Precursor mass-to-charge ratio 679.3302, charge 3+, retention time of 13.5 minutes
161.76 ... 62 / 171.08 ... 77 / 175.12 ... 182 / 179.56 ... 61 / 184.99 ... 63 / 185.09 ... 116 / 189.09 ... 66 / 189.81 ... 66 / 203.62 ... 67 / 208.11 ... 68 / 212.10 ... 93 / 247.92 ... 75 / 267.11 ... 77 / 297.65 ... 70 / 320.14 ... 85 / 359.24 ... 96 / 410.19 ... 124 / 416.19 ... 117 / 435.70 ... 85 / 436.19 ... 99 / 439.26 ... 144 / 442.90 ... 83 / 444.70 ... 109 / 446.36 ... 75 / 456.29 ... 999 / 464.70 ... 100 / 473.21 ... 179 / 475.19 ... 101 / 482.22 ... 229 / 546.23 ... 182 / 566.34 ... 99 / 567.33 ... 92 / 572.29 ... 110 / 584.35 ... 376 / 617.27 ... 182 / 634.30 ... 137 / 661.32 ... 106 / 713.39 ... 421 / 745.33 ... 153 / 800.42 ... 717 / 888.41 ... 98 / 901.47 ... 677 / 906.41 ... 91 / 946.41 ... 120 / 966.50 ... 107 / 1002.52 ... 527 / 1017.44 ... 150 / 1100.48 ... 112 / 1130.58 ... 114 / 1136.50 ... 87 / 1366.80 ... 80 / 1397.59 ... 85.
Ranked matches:
1. QPHEAAQGSGATTSEQPK[+56.0262]R	90%
Modifications: propionylation on K18
Chemical formula: C83H134N28O32
Calculated monoisotopic mass: 2034.9719 Da
Mass error: -1.5 ppm
Explained intensity: 76%
Backbone bonds with an ion: 12 of 18
Order taken from the database: Q1-A6, Q7-G8
Peak annotations: 171.08 internal TS-H2O; 175.12 y1; 189.09 internal TS; 208.11 b2-H2O; 267.11 internal HE; 359.24 y2; 410.19 b8++; 439.26 y3-NH3; 444.70 b9-H2O++; 456.29 y3; 473.21 b10-H2O++; 475.19 b4-NH3; 482.22 b10++; 546.23 b5-NH3; 566.34 y4-H2O; 567.33 y4-NH3; 584.35 y4; 617.27 b6-NH3; 634.30 b6; 713.39 y5; 745.33 b7-NH3; 800.42 y6; 901.47 y7; 906.41 b9; 946.41 b10-NH3; 1002.52 y8; 1017.44 b11-NH3; 1130.58 y10

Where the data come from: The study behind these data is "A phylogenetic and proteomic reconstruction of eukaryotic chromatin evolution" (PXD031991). Comparative proteomics of histones and chromatin proteins across eukaryotes and archaea, to map histone post-translational modifications and reconstruct chromatin evolution. Histones were acid-extracted from diverse species and analysed by LC-MS/MS; this deposit holds a single run from Acanthamoeba castellanii. Experimental condition: organism: Acanthamoeba castellanii; extract: acid-extracted histones. Digested with trypsin. MS2 spectra: HCD, acquired on Orbitrap Fusion Lumos.